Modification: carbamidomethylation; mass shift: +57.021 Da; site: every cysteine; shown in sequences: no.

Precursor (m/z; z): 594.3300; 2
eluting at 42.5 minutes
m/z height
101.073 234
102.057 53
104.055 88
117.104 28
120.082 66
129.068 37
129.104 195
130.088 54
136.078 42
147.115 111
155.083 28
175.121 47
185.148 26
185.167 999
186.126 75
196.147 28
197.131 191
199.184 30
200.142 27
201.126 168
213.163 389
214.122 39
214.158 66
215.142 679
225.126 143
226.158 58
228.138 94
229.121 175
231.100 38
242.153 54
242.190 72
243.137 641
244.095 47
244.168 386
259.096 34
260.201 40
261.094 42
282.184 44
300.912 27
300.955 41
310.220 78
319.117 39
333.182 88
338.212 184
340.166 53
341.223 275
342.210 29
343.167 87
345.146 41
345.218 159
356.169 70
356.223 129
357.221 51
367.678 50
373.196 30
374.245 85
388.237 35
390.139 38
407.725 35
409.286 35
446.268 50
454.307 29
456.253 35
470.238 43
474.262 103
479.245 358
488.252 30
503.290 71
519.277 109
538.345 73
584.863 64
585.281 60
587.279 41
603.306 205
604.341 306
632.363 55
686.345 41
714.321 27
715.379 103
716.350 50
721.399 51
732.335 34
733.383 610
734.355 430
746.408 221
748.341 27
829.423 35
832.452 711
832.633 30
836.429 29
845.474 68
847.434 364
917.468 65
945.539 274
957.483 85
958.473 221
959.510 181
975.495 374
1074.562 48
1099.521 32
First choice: LVQLMEETPK
Probability correct: 0.99
Mods: none | Elemental formula: C52H90N12O17S | Precursor error: +15.7 ppm | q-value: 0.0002 | Protein match: Glycosyl transferase family 2 (CKN69_00200, A0A2R7ZX93) | Species: Carnobacterium divergens | Precursor neutral mass: 1186.645 Da | Order not fixed by the main ion series: none
Peak labels: y1 at 147.115; y2 at 244.168; y3 at 345.218; y4 at 474.262; y5 at 603.306; y6 at 734.355; y6 2+ at 367.678; y7 at 847.434; y8 at 975.495; y8 2+ at 488.252; y9 at 1074.562; b2 at 213.163; b3 at 341.223; b4 at 454.307; y1-H2O at 129.104; y1-NH3 at 130.088; y2-H2O at 226.158; y4-H2O at 456.253; y7-H2O at 829.423; y8-H2O at 957.483; y8-NH3 at 958.473; y8-H2O 2+ at 479.245; a2 at 185.167; int. QLM at 373.196; int. MEE at 390.139; imm(Q) at 101.073; imm(E) at 102.057; imm(M) at 104.055
Probable co-eluting peptide: ELIVETENLK/2 at m/z 594.34, with b2 at 243.137; y2 at 260.201; b3 at 356.223; y3 at 374.245; y4 at 503.290; y5 at 604.341; y6 at 733.383; y7 at 832.452; y8 at 945.539

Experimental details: Conditions of this sample: material: bacterial cells; medium: meat simulation medium; time: exponential growth phase. enzyme=trypsin. Fragmentation by HCD; spectra measured on Q Exactive HF-X.